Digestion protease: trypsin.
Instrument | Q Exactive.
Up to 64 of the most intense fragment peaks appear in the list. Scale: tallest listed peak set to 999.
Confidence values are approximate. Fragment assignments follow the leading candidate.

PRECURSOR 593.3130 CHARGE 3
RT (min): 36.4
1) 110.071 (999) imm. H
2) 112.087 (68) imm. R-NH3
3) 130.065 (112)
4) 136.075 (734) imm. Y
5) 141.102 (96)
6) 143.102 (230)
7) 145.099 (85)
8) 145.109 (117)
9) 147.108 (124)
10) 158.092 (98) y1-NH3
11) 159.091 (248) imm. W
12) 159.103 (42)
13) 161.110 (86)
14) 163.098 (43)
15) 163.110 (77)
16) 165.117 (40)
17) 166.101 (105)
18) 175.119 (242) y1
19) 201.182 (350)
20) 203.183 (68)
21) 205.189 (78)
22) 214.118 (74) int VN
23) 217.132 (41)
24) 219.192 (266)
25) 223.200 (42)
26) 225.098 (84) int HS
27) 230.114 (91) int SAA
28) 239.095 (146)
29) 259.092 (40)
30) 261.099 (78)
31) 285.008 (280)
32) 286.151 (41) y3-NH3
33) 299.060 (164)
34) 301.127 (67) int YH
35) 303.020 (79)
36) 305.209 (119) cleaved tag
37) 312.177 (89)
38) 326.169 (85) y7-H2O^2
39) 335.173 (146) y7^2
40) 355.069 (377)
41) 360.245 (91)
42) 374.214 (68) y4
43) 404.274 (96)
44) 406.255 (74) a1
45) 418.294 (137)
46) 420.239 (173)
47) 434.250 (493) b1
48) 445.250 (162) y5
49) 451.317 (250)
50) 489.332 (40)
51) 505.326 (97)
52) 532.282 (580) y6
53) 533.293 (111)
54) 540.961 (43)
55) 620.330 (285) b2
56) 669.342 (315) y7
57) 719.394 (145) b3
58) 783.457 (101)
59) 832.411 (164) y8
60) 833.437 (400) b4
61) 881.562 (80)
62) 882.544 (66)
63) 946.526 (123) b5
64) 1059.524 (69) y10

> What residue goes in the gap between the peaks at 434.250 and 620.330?
Measured gap 186.080 versus residue mass 186.079: a match to tryptophan (W).

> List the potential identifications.
  (itraq8)-EWVNLYHSAAAGR - 99%

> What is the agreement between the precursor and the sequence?
The m/z calculates to 593.3144, so the error is -2.4 ppm.

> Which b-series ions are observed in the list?
b1, b2, b3, b4 and b5.